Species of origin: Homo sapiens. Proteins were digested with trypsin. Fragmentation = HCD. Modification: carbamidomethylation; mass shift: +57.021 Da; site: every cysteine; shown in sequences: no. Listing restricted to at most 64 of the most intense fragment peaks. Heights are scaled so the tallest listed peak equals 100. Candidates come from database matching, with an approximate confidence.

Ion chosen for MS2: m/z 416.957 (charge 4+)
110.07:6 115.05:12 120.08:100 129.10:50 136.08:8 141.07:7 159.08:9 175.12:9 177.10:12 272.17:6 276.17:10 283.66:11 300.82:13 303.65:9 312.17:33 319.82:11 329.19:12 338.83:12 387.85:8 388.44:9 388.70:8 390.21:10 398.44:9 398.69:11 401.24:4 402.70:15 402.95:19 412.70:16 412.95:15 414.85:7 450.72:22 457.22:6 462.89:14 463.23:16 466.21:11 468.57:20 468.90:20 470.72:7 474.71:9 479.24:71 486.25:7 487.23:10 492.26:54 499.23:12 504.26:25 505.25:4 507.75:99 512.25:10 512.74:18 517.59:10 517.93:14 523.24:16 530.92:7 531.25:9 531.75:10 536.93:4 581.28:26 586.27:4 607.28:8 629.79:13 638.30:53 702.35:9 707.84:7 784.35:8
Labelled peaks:
  120.08 F immonium
  507.75 y9++
  479.24 y8++
  492.26 y4
  638.30 y11++
  312.17 y3-NH3
  581.28 y10++
  504.26 b5
  450.72 y7++
  468.90 y12+++ M+1
  468.57 y12+++
  402.95 y14++++ M+1
  412.70 prec-NH3++++
  412.95 prec-NH3++++ M+1
  402.70 y14++++
  517.93 y13+++ M+1
  629.79 y11-NH3++
  300.82 y7+++
  115.05 b2
  329.19 y3
  499.23 y9-NH3++
  338.83 y9+++
  319.82 y8+++
  390.21 b4
  487.23 b5-NH3
  276.17 internal-FK
  517.59 y13+++
  388.44 y13++++
  175.12 y1
  702.35 y12++
  607.28 y5
  136.08 Y immonium
  388.70 y13++++ M+1
  387.85 y10+++
  470.72 y8-NH3++
  486.25 b5-H2O
  272.17 y2
  110.07 H immonium
Interpretation: GGFKNFGGHRDYGPR
Probability: 99%
Close rivals: none in contention
Mods: none
Backbone bonds with an ion: 13 of 14
Source protein: TATA-binding protein-associated factor 2N (TAF15, Q92804)
Taxon: Homo sapiens
Order taken from the database: H9-R10